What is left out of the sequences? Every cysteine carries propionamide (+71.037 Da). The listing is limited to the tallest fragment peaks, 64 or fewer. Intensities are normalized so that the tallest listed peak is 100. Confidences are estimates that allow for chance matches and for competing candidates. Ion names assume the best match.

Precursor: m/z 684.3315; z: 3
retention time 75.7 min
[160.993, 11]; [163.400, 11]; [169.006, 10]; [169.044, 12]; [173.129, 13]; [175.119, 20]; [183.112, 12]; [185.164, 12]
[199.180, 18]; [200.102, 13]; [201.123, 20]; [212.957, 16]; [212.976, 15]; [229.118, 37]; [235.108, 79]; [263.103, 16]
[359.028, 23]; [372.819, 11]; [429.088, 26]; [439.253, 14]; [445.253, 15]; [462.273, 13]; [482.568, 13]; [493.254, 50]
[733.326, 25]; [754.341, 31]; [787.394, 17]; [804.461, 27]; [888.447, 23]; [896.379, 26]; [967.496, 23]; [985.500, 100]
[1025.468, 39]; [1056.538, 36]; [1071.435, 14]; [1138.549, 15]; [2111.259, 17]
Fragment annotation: y1+ at 175.119; y4+ at 445.253; y7+ at 787.394; y8+ at 888.447; y9+ at 985.500; y9++ at 493.254; y10+ at 1056.538; b2+ at 263.103; b8+ at 733.326; b9+ at 896.379; y9-H2O+ at 967.496; a2+ at 235.108; int. DL-CO at 201.123; int. DL at 229.118
Rank 1: DFGGDVAAYVAPTNDLNGVR - 90%
Modified residues: none
Formula: C89H135N25O31
Calculated monoisotopic mass: 2049.9756 Da
Mass error: -1.4 ppm
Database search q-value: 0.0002
Protein: Clustered mitochondria protein homolog (CLUH, A0A3Q1LJJ5)
Protein positions: 631-650
Organism: Bos taurus

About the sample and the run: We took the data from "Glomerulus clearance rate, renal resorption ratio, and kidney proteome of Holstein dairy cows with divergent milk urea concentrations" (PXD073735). Organism(s): Bos taurus. The proteins had been digested by trypsin. Spectrometer: Q Exactive HF.